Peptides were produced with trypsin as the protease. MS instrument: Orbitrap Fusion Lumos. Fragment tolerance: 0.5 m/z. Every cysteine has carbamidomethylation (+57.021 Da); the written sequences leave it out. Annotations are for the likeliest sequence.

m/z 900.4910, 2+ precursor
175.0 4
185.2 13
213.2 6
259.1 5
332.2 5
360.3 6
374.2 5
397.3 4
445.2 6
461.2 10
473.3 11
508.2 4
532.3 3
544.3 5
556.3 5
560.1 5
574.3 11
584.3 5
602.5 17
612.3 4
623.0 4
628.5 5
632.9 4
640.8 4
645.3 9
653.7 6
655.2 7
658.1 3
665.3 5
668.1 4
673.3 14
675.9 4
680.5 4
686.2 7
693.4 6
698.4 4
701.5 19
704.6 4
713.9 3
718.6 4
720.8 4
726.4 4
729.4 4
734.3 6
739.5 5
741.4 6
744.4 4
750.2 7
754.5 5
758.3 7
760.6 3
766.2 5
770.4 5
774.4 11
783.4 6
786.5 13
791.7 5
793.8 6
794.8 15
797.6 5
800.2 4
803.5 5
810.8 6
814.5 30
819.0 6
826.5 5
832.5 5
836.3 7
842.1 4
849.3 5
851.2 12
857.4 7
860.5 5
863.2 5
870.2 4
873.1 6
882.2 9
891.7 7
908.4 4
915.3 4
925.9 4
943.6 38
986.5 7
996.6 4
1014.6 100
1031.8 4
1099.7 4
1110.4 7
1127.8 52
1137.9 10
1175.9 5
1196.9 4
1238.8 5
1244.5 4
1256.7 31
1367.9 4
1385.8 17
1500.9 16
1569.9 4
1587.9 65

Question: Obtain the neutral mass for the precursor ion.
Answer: 1798.967 Da. Working: subtract the proton mass 1.00728 from the m/z, then multiply by 2.

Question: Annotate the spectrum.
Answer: 360.3 (y3) | 473.3 (y4) | 602.5 (y5) | 701.5 (y6) | 814.5 (y7) | 943.6 (y8) | 1014.6 (y9) | 1127.8 (y10) | 1256.7 (y11) | 1385.8 (y12) | 693.4 (y12++) | 1500.9 (y13) | 1587.9 (y14) | 794.8 (y14++) | 851.2 (y15++) | 213.2 (b2) | 544.3 (b5) | 673.3 (b6) | 786.5 (b7) | 857.4 (b8) | 986.5 (b9) | 1099.7 (b10) | 584.3 (y5-H2O) | 797.6 (y7-NH3) | 996.6 (y9-H2O) | 1238.8 (y11-H2O) | 1569.9 (y14-H2O) | 397.3 (b4-H2O) | 185.2 (a2) | 645.3 (a6) | 758.3 (a7)

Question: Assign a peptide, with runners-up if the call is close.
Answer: {"VLSDEEIAELVELGKR": "99%"}

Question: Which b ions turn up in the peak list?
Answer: b2, b5, b6, b7, b8, b9 and b10.